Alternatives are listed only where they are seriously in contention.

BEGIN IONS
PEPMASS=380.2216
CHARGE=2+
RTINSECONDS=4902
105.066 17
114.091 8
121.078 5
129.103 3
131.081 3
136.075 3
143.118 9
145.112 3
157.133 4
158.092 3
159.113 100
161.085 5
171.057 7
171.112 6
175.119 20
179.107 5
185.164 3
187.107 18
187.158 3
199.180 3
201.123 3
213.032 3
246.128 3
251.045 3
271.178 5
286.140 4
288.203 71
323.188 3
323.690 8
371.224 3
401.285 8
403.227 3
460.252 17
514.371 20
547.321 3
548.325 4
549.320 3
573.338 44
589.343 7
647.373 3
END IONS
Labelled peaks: 159.11 [a2+], 288.20 [y2+], 573.34 [y5+], 175.12 [y1+], 187.11 [b2+], 460.25 [y4+], 143.12 [int. LG-CO], 171.11 [int. LG], 271.18 [y2-NH3+], 286.14 [int. LGD], 403.23 [y3+], 158.09 [y1-NH3+]
Candidate peptides:
* SVLGDIR (confident)
PTMs: none
Theoretical neutral mass: 758.4287 Da
Explained intensity: 67%
Cleavages seen: 5 of 6
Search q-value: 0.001
Measured neutral mass: 758.429 Da
Residues whose order the peaks leave open: S1-V2

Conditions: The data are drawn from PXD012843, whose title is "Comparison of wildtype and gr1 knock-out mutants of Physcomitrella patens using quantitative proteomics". The sample was prepared from Physcomitrium patens. Protease for the digest: trypsin. The peptide ions were fragmented by HCD; the mass spectrometer was Q Exactive.